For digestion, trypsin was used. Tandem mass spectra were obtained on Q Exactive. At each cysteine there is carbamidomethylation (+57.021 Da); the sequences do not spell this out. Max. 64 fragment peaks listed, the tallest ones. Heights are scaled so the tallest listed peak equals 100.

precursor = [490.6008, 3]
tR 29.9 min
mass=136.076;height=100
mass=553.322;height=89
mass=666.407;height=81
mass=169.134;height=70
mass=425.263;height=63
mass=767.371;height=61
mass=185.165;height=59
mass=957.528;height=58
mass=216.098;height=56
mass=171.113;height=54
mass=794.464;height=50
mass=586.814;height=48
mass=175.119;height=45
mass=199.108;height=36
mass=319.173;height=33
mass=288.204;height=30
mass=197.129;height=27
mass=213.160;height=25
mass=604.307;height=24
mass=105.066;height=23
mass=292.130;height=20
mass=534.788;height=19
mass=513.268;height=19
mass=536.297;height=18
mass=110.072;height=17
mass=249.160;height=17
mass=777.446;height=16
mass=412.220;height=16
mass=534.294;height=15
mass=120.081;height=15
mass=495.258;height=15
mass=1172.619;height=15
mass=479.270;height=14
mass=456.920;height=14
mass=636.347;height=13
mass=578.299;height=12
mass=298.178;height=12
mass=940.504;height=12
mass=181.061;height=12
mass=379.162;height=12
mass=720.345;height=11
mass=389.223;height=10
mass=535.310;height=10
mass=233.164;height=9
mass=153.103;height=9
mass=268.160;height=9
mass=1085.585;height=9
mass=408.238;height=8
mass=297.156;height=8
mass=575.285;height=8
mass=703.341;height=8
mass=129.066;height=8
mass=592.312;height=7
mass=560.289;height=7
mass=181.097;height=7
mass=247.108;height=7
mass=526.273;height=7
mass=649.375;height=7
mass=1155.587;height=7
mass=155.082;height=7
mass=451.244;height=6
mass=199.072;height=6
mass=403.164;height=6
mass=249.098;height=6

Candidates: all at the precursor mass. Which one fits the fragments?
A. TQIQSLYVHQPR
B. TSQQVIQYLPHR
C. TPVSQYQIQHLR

Pick C, TPVSQYQIQHLR. Totals of matched b and y ions: 2 for A, 1 for B and 15 for C.

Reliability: almost certain, 99%
Interpreted peaks: y1 = 175.119, y2 = 288.204, y3 = 425.263, y4 = 553.322, y5 = 666.407, y6 = 794.464, y7 = 957.528, y7++ = 479.270, y8 = 1085.585, y9 = 1172.619, y9++ = 586.814, y10++ = 636.347, y11+++ = 456.920, b2 = 199.108, b3 = 298.178, b5 = 513.268, y3-NH3 = 408.238, y4-H2O = 535.310, y4-NH3 = 536.297, y5-NH3 = 649.375, y6-NH3 = 777.446, y6-NH3++ = 389.223, y7-NH3 = 940.504, y8-NH3++ = 534.788, y9-NH3 = 1155.587, y9-NH3++ = 578.299, b2-H2O = 181.097, b5-H2O = 495.258, a2 = 171.113, internal-PV-CO = 169.134, internal-PV = 197.129, internal-SQ = 216.098, internal-QY = 292.130, internal-SQY = 379.162, internal-PVSQ = 412.220, internal-PVSQY = 575.285, internal-PVSQYQ = 703.341, imm. H = 110.072, imm. Y = 136.076